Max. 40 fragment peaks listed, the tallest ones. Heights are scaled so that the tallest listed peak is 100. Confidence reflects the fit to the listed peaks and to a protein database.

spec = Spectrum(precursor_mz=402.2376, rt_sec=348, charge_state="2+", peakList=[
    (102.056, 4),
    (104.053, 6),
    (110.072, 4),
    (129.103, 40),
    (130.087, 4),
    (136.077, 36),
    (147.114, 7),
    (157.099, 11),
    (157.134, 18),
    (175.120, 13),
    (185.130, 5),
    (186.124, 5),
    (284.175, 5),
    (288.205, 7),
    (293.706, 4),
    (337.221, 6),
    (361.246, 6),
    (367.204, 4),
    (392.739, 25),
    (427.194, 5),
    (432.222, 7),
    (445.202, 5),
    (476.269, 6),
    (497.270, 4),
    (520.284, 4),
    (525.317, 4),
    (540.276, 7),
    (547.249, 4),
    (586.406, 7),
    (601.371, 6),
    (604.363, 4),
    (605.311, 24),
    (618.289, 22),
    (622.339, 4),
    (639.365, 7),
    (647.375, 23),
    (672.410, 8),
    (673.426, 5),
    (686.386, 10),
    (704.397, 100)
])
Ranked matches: {"VGGTQTIK": "99%"}
PTMs: none
Theoretical neutral mass: 802.4549 Da
Share of listed intensity explained: 43%
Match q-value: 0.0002
Neutral mass: 802.461 Da
Order not fixed by the main ion series: G3-Q5, T6-I7
Peak identities: 147.114 = y1; 361.246 = y3; 647.375 = y6; 704.397 = y7; 157.099 = b2; 130.087 = y1-NH3; 686.386 = y7-H2O; 129.103 = a2; 186.124 = a3

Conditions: organism=Acididesulfobacillus acetoxydans. Recorded for this sample: strain: DSM 29876; material: cells; medium: anoxic basal medium with glycerol and yeast extract; time: mid-exponential phase; treatment: nitrate as electron acceptor (20 mM nitrate). The proteins had been digested by trypsin. These are HCD spectra acquired on Orbitrap Exploris 480.